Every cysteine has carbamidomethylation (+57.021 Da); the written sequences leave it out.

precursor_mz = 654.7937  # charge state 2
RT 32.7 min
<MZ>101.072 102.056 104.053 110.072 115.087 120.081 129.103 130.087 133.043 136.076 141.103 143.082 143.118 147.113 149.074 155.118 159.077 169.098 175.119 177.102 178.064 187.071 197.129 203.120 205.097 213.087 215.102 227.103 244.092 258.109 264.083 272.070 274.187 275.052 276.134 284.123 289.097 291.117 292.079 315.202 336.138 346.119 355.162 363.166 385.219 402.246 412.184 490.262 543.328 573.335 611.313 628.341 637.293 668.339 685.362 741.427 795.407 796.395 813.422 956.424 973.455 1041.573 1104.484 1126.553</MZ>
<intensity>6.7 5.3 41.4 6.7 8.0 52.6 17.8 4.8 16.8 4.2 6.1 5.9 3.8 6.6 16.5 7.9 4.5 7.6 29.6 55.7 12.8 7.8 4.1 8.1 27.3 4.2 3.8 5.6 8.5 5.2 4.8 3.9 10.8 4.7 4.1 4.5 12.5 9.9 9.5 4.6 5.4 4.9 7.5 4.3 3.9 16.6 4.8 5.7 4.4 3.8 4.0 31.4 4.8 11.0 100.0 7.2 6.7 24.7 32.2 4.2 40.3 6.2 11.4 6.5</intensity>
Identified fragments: 685.362 -> y6; 177.102 -> a2; 120.081 -> immonium F; 104.053 -> immonium M; 973.455 -> y8; 813.422 -> y7; 628.341 -> y5; 175.119 -> y1; 205.097 -> b2; 796.395 -> y7-NH3; 133.043 -> immonium C(cam); 402.246 -> y3; 289.097 -> int(CQ); 1104.484 -> y9; 668.339 -> y6-NH3; 274.187 -> y2; 292.079 -> int(MC); 355.162 -> int(PEQ); 795.407 -> y7-H2O; 101.072 -> immonium Q; 227.103 -> int(PE); 336.138 -> b3; 102.056 -> immonium E; 258.109 -> int(EQ); 346.119 -> int(CQG); 412.184 -> int(QGPE); 264.083 -> int(MC-CO); 284.123 -> int(GPE); 956.424 -> y8-NH3; 611.313 -> y5-NH3; 385.219 -> y3-NH3
Possible sequences: {"GFMCQGPEQVR": 0.99}
Modified residues: only the fixed ones | Theoretical neutral mass: 1307.5751 Da | Precursor error: -1.7 ppm | Protein's organism: Homo sapiens | Measured neutral mass: 1307.573 Da

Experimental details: Origin (species): Homo sapiens. Conditions of this sample: strain: HUVEC (primary human umbilical vein endothelial cells); material: endothelial cells; extract: cytoplasmic protein fraction; treatment: untreated control; method: Q Exactive, data-dependent acquisition, label-free. Proteolysis was carried out with trypsin. Fragment ions were generated by HCD.